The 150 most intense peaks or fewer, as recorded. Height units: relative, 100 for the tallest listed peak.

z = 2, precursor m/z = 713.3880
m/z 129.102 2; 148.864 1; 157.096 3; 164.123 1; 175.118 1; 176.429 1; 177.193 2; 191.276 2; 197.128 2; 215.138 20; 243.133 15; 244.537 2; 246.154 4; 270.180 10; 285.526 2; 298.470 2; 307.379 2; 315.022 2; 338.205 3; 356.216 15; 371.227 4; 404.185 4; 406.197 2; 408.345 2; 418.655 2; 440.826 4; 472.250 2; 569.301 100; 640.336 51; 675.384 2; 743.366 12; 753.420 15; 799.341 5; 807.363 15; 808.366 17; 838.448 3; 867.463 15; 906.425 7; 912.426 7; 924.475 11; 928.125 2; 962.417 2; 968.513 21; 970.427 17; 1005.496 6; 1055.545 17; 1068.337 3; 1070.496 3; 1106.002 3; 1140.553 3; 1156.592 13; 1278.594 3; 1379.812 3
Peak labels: 569.301: y5, 640.336: y6, 968.513: y9, 215.138: int LT, 1055.545: y10, 753.420: y7, 867.463: y8, 1156.592: y11, 270.180: b3, 371.227: b4, 246.154: y2, 157.096: b2, 472.250: y4, 197.128: int LT-18, 129.102: a2, 175.118: y1
Peptide: GVLTSTNLAPPEAR
Confidence in the match: confident
Close rivals: n/a
Elemental formula: C61H104N18O21 | Calculated mass: 1424.7623 Da | Matched intensity: 60% | Bonds covered: 11 of 13 | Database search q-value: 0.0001 | Precursor neutral mass: 1424.761 Da

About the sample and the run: Sampled organism(s): Arabidopsis thaliana. Experimental condition: strain: Col-0; extract: anti-YFP co-immunoprecipitate. Proteins were digested with trypsin. Instrument | Q Exactive. Charge deconvolution was applied to those fragments whose charge was readable.